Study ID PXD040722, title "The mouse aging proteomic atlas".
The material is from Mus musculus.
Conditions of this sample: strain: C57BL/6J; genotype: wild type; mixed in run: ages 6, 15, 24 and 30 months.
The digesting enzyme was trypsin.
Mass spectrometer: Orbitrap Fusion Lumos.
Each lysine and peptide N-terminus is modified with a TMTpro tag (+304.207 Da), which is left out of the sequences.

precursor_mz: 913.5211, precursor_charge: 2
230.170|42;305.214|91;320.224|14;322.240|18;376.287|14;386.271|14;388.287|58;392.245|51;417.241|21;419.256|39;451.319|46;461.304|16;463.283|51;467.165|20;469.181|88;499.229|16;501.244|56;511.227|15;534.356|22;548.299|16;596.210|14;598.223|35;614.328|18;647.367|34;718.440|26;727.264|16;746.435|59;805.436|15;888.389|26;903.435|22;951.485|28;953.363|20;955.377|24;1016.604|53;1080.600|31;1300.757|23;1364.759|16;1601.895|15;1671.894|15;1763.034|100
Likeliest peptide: SAPSVPSQGLM(ox)K [strong, 90%]
Molecular formula: C67[13C]14H138N16[15N]4O24S
Calculated monoisotopic mass: 1825.0265 Da
Precursor mass error: +0.6 ppm
From protein: Myopalladin (Mypn, Q5DTJ9)
Position in protein: 847-858
Protein's organism: Mus musculus
Measured neutral mass: 1825.028 Da
Residues the ladder does not order: P3-S4, P6-M11
Assigned peaks:
230.170|42 <n/a>;305.214|91 <whole tag>;320.224|14 <n/a>;322.240|18 <n/a>;376.287|14 <n/a>;386.271|14 <n/a>;388.287|58 <n/a>;392.245|51 <b1>;417.241|21 <n/a>;419.256|39 <n/a>;451.319|46 <y1>;461.304|16 <n/a>;463.283|51 <b2>;467.165|20 <n/a>;469.181|88 <n/a>;499.229|16 <n/a>;501.244|56 <n/a>;511.227|15 <n/a>;534.356|22 <y2-CH4SO>;548.299|16 <n/a>;596.210|14 <n/a>;598.223|35 <n/a>;614.328|18 <n/a>;647.367|34 <b4>;718.440|26 <a5>;727.264|16 <n/a>;746.435|59 <b5>;805.436|15 <n/a>;888.389|26 <n/a>;903.435|22 <n/a>;951.485|28 <n/a>;953.363|20 <n/a>;955.377|24 <n/a>;1016.604|53 <y7-CH4SO>;1080.600|31 <y7>;1300.757|23 <n/a>;1364.759|16 <n/a>;1601.895|15 <n/a>;1671.894|15 <n/a>;1763.034|100 <n/a>